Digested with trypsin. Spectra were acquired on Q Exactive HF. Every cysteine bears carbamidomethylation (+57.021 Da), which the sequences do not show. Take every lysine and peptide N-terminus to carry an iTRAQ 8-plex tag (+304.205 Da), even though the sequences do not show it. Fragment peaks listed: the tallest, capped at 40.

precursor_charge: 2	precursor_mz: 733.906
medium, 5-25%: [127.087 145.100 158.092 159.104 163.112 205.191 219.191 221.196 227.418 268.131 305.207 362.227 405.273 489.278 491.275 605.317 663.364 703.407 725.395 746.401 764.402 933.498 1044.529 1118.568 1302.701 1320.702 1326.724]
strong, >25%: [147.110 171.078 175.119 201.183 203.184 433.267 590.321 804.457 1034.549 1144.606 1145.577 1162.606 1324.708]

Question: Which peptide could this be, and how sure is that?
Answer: QTETLTSNLR
ID confidence: 99%

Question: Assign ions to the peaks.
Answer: 175.119 -> y1, 489.278 -> y4, 590.321 -> y5, 703.407 -> y6, 804.457 -> y7, 933.498 -> y8, 1034.549 -> y9, 433.267 -> b1, 663.364 -> b3, 764.402 -> b4, 158.092 -> y1-NH3, 746.401 -> b4-H2O, 405.273 -> a1, 725.395 -> precursor-NH3 2+

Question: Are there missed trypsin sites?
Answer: None.

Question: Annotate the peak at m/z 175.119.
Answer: The ion y1 accounts for m/z 175.119: the last residue (R), charge 1+.

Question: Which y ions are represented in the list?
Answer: y1, y4, y5, y6, y7, y8 and y9.